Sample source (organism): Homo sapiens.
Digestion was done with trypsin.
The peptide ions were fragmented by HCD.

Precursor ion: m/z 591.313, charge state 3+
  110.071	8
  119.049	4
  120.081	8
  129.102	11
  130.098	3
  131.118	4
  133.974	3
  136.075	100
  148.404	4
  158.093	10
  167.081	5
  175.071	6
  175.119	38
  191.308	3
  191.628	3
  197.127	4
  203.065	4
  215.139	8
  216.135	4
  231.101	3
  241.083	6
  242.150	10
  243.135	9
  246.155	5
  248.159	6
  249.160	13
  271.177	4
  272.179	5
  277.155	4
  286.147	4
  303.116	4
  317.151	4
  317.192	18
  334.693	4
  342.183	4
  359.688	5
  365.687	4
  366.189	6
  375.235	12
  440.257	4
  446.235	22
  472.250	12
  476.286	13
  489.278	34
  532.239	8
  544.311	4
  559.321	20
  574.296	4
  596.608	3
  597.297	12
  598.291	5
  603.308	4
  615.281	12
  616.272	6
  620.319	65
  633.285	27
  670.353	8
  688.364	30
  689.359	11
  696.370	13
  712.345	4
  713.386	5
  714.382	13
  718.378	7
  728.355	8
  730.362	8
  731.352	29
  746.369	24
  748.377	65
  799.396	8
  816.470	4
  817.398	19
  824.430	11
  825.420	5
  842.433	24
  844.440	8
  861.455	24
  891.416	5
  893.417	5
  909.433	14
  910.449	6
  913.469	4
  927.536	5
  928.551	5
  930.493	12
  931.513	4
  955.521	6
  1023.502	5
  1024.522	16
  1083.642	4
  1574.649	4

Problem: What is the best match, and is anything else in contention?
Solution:
- ESLREVQLEELEAAR 0.99

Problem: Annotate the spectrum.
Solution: 158.093 is y1-NH3 | 175.119 is y1 | 246.155 is y2 | 317.192 is y3 | 446.235 is y4 | 559.321 is y5 | 597.297 is b5-H2O | 598.291 is b5-NH3 | 670.353 is y6-H2O | 688.364 is y6 | 696.370 is b6-H2O | 714.382 is b6 | 799.396 is b14^2 | 817.398 is y7 | 824.430 is b7-H2O | 825.420 is b7-NH3 | 842.433 is b7 | 913.469 is y8-NH3 | 930.493 is y8 | 955.521 is b8